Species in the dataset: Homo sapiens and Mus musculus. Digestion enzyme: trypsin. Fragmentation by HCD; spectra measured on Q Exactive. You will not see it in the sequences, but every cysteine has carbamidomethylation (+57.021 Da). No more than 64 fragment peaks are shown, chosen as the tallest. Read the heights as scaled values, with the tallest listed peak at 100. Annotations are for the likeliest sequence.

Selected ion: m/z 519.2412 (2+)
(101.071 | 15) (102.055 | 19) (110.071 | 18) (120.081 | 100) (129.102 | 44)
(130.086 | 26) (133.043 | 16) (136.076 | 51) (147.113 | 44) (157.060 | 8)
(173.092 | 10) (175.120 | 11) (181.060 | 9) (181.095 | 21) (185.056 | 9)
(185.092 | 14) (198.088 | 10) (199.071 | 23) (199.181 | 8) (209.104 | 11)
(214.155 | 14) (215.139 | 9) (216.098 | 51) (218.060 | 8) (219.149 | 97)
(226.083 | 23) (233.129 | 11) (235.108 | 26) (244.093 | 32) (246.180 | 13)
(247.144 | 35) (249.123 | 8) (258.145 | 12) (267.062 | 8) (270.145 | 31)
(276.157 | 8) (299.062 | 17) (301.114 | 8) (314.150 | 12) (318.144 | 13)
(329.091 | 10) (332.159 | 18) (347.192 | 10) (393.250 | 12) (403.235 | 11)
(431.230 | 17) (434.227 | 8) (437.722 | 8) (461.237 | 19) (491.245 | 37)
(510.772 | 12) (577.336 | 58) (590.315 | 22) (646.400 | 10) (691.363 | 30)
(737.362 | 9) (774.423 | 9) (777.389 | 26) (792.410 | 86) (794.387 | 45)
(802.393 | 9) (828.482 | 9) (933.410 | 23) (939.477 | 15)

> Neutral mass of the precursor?
Applying (m/z − 1.00728) × 2 yields 1036.468 Da.

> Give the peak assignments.
* 147.113 = y_1+
* 246.180 = y_2+
* 393.250 = y_3+
* 577.336 = y_5+
* 737.362 = y_6+
* 794.387 = y_7+
* 244.093 = b_2+
* 301.114 = b_3+
* 129.102 = y_1-H2O+
* 130.086 = y_1-NH3+
* 226.083 = b_2-H2O+
* 216.098 = a_2+
* 314.150 = int. PSF-H2O
* 332.159 = int. PSF
* 431.230 = int. PSFV
* 102.055 = imm. E
* 120.081 = imm. F
* 133.043 = imm. C(cam)

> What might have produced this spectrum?
NEGCPSFVK, 0.99
Likely interfering peptide: VFTTVGSAEK, charge 2, m/z 519.78; its peaks: b_2+ 247.144, y_2+ 276.157, y_3+ 347.192, y_4+ 434.227, y_5+ 491.245, y_6+ 590.315, y_7+ 691.363, y_8+ 792.410, y_9+ 939.477